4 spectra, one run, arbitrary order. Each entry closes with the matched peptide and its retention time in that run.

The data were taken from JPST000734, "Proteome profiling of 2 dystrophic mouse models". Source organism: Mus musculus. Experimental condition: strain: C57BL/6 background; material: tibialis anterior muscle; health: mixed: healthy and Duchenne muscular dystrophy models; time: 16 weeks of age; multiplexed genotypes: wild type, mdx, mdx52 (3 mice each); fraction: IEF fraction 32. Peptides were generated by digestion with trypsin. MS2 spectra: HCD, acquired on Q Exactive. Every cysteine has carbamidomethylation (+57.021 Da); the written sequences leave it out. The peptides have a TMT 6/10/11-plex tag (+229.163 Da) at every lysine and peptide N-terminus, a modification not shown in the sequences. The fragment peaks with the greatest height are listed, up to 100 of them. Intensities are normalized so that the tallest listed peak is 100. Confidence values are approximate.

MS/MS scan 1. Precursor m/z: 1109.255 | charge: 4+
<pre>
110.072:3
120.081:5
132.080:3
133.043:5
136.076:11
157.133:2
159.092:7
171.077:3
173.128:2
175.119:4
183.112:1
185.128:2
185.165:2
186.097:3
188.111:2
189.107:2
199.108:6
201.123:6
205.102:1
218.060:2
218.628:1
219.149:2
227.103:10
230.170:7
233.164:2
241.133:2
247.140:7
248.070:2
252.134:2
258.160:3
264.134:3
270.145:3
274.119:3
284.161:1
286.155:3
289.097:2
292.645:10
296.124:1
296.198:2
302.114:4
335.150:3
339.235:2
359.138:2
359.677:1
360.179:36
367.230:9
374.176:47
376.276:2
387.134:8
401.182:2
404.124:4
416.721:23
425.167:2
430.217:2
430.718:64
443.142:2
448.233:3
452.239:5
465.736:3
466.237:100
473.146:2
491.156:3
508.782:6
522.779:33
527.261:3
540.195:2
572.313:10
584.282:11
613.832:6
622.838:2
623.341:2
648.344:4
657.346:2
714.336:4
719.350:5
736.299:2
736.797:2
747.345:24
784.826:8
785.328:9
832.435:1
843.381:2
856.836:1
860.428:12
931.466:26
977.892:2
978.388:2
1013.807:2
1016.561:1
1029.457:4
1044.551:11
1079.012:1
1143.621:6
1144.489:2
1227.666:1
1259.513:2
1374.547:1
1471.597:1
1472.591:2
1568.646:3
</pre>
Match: HCGYLALVTSLSCGADWVFIPECPPDDDWEEHLCR
Match confidence: 99%
Ions assigned: immonium H (110.072) | immonium F (120.081) | immonium C(cam) (133.043) | immonium Y (136.076) | internal LA-CO (157.133) | immonium W (159.092) | internal VT-CO (173.128) | y1 (175.119) | internal VT-H2O (183.112) | internal LA (185.128) | internal PE-CO (199.108) | internal VT (201.123) | internal CG (218.060) | internal PE (227.103) | intact tag (230.170) | internal SC (248.070) | internal WV-CO (258.160) | b2²⁺ (264.134) | internal DW-CO (274.119) | internal WV (286.155) | internal CGA (289.097) | b3²⁺ (292.645) | internal DW (302.114) | y2 (335.150) | a1 (339.235) | b1 (367.230) | b4²⁺ (374.176) | internal PEC (387.134) | internal DWV (401.182) | internal CGAD (404.124) | internal PPDD (425.167) | b5²⁺ (430.718) | internal PDDD (443.142) | y3 (448.233) | b6²⁺ (466.237) | b7²⁺ (522.779) | b2 (527.261) | internal PPDDD (540.195) | b8²⁺ (572.313) | b3 (584.282) | b9-H2O²⁺ (613.832) | b9²⁺ (622.838) | b9²⁺ M+1 (623.341) | b10-H2O²⁺ (657.346) | y5 (714.336) | a4 (719.350) | y11²⁺ (736.299) | y11²⁺ M+1 (736.797) | b4 (747.345) | y12²⁺ (784.826) | y12²⁺ M+1 (785.328) | a5 (832.435) | y6 (843.381) | b5 (860.428) | b6 (931.466) | y15²⁺ (977.892) | y15²⁺ M+1 (978.388) | a7 (1016.561) | y7 (1029.457) | b7 (1044.551) | b8 (1143.621) | y8 (1144.489) | y9 (1259.513) | y10 (1374.547) | y11 (1471.597) | y11 M+1 (1472.591) | y12 (1568.646)
Elution time: 59.3 minutes

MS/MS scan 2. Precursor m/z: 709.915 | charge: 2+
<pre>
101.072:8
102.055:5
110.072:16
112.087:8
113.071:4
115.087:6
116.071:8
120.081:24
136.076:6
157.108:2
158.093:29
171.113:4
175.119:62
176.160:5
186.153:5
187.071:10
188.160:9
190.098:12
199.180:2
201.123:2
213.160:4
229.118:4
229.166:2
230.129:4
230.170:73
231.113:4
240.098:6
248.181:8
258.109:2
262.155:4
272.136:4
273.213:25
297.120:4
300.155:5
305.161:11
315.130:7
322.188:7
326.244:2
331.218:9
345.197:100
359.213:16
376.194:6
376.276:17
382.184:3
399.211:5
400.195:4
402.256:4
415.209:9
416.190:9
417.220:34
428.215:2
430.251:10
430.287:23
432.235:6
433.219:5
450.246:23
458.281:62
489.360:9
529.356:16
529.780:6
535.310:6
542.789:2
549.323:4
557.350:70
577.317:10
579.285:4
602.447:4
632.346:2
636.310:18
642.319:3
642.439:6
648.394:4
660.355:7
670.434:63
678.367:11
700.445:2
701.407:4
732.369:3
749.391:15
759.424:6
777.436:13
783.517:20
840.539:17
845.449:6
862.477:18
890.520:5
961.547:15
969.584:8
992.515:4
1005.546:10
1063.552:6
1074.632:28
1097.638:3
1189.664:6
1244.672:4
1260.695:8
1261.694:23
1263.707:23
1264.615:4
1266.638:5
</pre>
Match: DLVLLGEQFR
Match confidence: 99%
Ions assigned: immonium Q (101.072) | immonium E (102.055) | immonium R-NH3 (112.087) | immonium F (120.081) | y1-H2O (157.108) | y1-NH3 (158.093) | internal LG (171.113) | y1 (175.119) | internal GE (187.071) | internal LV (213.160) | intact tag (230.170) | internal EQ-H2O (240.098) | internal EQ (258.109) | internal GEQ-H2O (297.120) | internal LGE (300.155) | y2-NH3 (305.161) | internal GEQ (315.130) | y2 (322.188) | internal LVL (326.244) | b1 (345.197) | internal LGEQ (428.215) | a2 (430.287) | y3-H2O (432.235) | y3-NH3 (433.219) | y3 (450.246) | b2 (458.281) | a3 (529.356) | b3 (557.350) | y4 (579.285) | y5 (636.310) | a4 (642.439) | b4 (670.434) | prec-NH3²⁺ (701.407) | y6-NH3 (732.369) | y6 (749.391) | b5 (783.517) | b6 (840.539) | y7-NH3 (845.449) | y7 (862.477) | y8 (961.547) | b7 (969.584) | y9 (1074.632) | b8 (1097.638)
Elution time: 55.4 minutes

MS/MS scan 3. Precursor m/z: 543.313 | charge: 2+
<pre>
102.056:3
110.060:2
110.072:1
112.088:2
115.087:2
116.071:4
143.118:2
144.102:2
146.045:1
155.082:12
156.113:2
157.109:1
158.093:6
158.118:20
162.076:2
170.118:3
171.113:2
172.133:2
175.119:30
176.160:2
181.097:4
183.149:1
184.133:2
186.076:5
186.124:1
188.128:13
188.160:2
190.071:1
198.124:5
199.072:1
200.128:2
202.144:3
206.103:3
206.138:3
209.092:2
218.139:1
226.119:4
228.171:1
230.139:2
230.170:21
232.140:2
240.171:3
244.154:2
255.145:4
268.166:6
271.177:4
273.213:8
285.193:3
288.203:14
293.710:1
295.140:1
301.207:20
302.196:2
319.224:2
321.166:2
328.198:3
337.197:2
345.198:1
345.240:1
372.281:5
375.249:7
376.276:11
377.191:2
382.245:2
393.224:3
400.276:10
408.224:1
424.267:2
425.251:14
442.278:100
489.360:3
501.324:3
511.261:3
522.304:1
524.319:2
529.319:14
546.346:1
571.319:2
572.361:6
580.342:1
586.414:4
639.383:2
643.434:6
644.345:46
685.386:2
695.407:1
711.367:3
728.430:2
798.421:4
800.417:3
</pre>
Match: AVEDPGIR
Match confidence: 95%
Ions assigned: immonium E (102.056) | immonium R-NH3 (112.088) | internal GI-CO (143.118) | internal PG (155.082) | y1-H2O (157.109) | y1-NH3 (158.093) | internal GI (171.113) | y1 (175.119) | intact tag (230.170) | internal PGI (268.166) | y2-NH3 (271.177) | a1 (273.213) | y2 (288.203) | b1 (301.207) | y3-NH3 (328.198) | a2 (372.281) | b2 (400.276) | y4-H2O (424.267) | y4-NH3 (425.251) | y4 (442.278) | a3 (501.324) | b3 (529.319) | b4 (644.345) | b6 (798.421)
Elution time: 28.2 minutes

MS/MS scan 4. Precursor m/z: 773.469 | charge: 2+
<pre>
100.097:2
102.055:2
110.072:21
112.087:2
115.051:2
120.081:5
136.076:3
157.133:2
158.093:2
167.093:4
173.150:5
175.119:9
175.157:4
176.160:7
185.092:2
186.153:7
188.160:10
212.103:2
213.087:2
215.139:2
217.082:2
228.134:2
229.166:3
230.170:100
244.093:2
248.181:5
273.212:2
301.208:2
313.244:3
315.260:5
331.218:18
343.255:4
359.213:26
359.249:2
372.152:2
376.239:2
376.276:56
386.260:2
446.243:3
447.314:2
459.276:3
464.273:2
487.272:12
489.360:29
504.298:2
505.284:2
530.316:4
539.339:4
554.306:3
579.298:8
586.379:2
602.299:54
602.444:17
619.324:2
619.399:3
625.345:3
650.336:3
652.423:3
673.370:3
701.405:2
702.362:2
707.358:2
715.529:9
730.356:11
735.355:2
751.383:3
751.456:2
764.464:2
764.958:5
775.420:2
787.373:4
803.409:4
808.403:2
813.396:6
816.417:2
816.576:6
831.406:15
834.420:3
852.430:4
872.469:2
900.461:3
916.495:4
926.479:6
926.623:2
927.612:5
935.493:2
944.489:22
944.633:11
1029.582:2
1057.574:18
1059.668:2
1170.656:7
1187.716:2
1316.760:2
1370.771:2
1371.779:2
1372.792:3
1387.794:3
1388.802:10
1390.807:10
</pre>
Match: EQDQTLLLK
Match confidence: 99%
Ions assigned: immonium E (102.055) | internal TL (215.139) | intact tag (230.170) | internal QD (244.093) | a1 (331.218) | b1 (359.213) | y1-NH3 (359.249) | internal QDQ (372.152) | y1 (376.276) | a2 (459.276) | b2 (487.272) | y2 (489.360) | b3 (602.299) | y3 (602.444) | a4 (702.362) | y4 (715.529) | b4 (730.356) | prec-H2O²⁺ (764.464) | prec-NH3²⁺ (764.958) | a5 (803.409) | b5-H2O (813.396) | y5 (816.576) | b5 (831.406) | a6 (916.495) | b6-H2O (926.479) | y6-H2O (926.623) | y6-NH3 (927.612) | b6 (944.489) | y6 (944.633) | a7 (1029.582) | b7 (1057.574) | y7 (1059.668) | b8 (1170.656) | y8 (1187.716)
Elution time: 44.8 minutes